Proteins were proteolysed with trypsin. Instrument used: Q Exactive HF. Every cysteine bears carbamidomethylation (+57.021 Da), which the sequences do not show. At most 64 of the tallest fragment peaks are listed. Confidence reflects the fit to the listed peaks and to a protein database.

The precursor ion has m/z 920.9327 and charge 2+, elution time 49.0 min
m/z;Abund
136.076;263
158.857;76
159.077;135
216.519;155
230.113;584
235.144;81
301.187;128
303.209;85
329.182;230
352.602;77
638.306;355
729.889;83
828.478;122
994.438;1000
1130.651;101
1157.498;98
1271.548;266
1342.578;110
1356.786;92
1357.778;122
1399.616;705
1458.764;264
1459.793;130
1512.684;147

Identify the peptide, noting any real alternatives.
SAAVLGANYPGSDWYNR (99%)

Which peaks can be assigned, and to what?
| m/z | ion |
|---|---|
| 638.306 | y4 |
| 994.438 | y8 |
| 1157.498 | y9 +Y |
| 1271.548 | y10 +N |
| 1342.578 | y11 +A |
| 1399.616 | y12 +G |
| 1512.684 | y13 +L |
| 159.077 | b2 +SA |
| 230.113 | b3 +A |
| 329.182 | b4 +V |
| 301.187 | a4 |
| 136.076 | imm. Y |

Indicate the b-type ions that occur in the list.
b2, b3 and b4.

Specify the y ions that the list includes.
y4, y8, y9, y10, y11, y12 and y13.

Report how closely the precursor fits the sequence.
The computed m/z is 920.9343; the error is therefore -1.7 ppm.